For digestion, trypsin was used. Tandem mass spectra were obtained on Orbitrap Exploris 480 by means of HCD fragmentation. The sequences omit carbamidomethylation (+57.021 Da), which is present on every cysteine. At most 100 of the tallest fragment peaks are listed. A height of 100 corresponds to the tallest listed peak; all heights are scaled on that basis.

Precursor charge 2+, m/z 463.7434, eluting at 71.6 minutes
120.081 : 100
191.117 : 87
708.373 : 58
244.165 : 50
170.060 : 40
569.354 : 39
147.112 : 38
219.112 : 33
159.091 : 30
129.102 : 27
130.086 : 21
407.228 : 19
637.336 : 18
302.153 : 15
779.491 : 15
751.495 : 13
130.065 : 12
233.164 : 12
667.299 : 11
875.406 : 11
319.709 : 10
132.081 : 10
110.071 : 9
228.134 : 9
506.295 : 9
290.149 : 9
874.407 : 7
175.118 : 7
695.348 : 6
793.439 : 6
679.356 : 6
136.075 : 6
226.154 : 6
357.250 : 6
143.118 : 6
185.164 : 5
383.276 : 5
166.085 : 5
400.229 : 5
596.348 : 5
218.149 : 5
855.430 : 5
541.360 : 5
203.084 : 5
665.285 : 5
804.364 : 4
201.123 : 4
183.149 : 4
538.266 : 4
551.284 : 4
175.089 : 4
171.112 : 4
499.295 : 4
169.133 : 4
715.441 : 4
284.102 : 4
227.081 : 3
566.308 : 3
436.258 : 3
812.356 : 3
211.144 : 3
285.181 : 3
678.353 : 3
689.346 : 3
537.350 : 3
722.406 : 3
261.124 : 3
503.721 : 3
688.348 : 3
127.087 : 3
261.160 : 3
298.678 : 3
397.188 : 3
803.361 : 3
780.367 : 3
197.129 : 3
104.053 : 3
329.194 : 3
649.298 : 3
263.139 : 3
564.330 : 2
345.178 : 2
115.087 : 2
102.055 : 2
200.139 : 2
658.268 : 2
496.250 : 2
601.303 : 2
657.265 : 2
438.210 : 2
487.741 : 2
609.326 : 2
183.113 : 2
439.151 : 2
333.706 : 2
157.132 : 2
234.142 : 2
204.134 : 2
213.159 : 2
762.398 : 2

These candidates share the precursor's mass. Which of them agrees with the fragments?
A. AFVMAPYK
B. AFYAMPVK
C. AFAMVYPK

C, i.e. AFAMVYPK. b and y ions with a match: 6 for A, 5 for B and 9 for C.

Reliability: 99%
Peak labels:
- 120.081: F immonium
- 191.117: a2
- 708.373: y6
- 244.165: y2
- 147.112: y1
- 219.112: b2
- 129.102: y1-18
- 130.086: y1-17
- 407.228: y3
- 637.336: y5
- 302.153: int(AMV)
- 506.295: y4
- 290.149: b3
- 136.075: Y immonium
- 226.154: y2-18
- 203.084: int(AM)
- 175.089: int(AM-28)
- 261.124: int(YP)
- 780.367: b7
- 104.053: M immonium
- 263.139: int(VY)